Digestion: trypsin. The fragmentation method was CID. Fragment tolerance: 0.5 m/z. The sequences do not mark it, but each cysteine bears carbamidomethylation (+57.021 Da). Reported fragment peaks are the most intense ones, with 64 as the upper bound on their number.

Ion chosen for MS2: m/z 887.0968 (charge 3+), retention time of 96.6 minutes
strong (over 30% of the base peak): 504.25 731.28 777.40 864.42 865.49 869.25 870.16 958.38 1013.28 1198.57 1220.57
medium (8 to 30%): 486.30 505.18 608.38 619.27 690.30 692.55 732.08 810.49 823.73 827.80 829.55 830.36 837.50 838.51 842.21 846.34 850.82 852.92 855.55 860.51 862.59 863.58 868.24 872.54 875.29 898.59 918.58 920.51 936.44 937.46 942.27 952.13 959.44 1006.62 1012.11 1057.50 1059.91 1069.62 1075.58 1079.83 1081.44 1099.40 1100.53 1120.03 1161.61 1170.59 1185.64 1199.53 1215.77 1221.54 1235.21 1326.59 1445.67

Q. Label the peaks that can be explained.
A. y(4)+ at 504.25, y(8)+ at 864.42, y(11)+ at 1220.57, b(11)+ at 1198.57, y(18)++ at 1013.28, y(13)++ at 731.28, y(7)+ at 777.40, b(19)-H2O++ at 1012.11, b(11)+ 13C at 1199.53, b(10)+ at 1099.40, b(9)+ at 936.44, y(19)++ or b(20)-H2O++ at 1069.62, y(20)++ at 1120.03, b(17)++ at 942.27, y(5)+ at 619.27, b(16)++ at 898.59, y(6)+ at 690.30, y(11)+ 13C at 1221.54, y(4)+ 13C at 505.18, b(12)+ at 1326.59, b(15)++ at 842.21, y(15)++ at 862.59, b(8)+ at 837.50, y(21)++ or a(11)+ at 1170.59, b(9)+ 13C at 937.46, b(10)-H2O+ at 1081.44, y(4)-H2O+ at 486.30, b(10)+ 13C at 1100.53

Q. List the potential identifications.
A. DGFTTLDSVYVQLENLSSADPPYK 99%

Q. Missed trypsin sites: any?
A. None present.